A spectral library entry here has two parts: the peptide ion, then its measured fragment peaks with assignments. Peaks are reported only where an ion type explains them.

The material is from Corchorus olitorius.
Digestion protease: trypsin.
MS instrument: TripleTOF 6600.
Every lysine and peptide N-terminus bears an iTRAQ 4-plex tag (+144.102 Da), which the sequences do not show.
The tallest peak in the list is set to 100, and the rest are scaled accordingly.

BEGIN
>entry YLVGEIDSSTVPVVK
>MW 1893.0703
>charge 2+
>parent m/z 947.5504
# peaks
(145.11;12) <tag ion>;
(197.13;2) <internal VP>;
(291.21;8) <y1>;
(308.18;7) <b1>;
(390.29;12) <y2>;
(421.26;9) <b2>;
(586.40;100) <y4>;
(587.41;3) <y4 isotope>;
(678.40;2) <a5>;
(706.38;8) <b5>;
(786.51;1) <y6>;
(819.47;2) <b6>;
(934.46;2) <b7>;
(1003.55;2) <b8-H2O>;
(1021.54;2) <b8>;
(1075.61;1) <y9>;
(1191.59;3) <b10-H2O>
END
P(correct): 99%

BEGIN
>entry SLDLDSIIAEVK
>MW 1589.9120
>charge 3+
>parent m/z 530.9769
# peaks
(291.21;100) <y1>;
(345.23;3) <b2>;
(390.29;35) <y2>;
(400.27;3) <y6-NH3 2+>;
(460.25;25) <b3>;
(501.31;5) <y3-H2O>;
(519.32;7) <y3>;
(573.34;13) <b4>;
(590.36;19) <y4>;
(688.38;29) <b5>;
(703.45;6) <y5>;
(757.37;19) <b6-H2O>;
(775.41;18) <b6>;
(860.49;3) <a7>;
(870.47;8) <b7-H2O>;
(888.50;3) <b7>;
(1001.54;1) <b8>;
(1072.60;1) <b9>
END
P(correct): 99%